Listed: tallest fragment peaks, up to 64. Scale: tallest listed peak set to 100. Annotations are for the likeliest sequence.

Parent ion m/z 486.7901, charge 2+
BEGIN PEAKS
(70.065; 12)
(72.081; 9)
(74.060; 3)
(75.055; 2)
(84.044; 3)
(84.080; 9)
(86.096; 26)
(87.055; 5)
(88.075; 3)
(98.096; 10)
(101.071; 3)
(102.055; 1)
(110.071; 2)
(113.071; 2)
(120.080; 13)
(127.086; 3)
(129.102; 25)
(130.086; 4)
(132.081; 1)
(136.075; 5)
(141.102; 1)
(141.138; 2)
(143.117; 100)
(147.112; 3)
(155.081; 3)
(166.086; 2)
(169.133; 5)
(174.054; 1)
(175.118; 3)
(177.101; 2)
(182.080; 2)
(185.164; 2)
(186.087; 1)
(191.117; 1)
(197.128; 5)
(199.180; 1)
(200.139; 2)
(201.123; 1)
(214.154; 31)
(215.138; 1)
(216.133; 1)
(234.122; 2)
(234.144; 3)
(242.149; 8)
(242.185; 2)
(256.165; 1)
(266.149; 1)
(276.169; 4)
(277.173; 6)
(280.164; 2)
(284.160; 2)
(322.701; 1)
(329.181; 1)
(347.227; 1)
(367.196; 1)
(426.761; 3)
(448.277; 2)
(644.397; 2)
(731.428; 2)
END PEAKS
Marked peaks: {"y1": 147.112, "y2": 234.144, "y3": 347.227, "y4": 448.277, "y6": 644.397, "y6++": 322.701, "y7": 731.428, "b2": 242.149, "b3": 329.181, "y1-H2O": 129.102, "y1-NH3": 130.086, "y2-H2O": 216.133, "a1": 143.117, "a2": 214.154, "internal-PV-CO": 169.133, "internal-PV": 197.128, "internal-VT": 201.123, "internal-TL": 215.138, "internal-SPV-H2O": 266.149, "internal-SPV": 284.160, "P immonium": 70.065, "V immonium": 72.081, "T immonium": 74.060, "K-NH3 immonium": 84.080, "L/I immonium": 86.096}
Suggested sequence: (cam)-LASPVTLSK, 75%

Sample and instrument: Proteins were digested with trypsin. Which fragmentation method? HCD.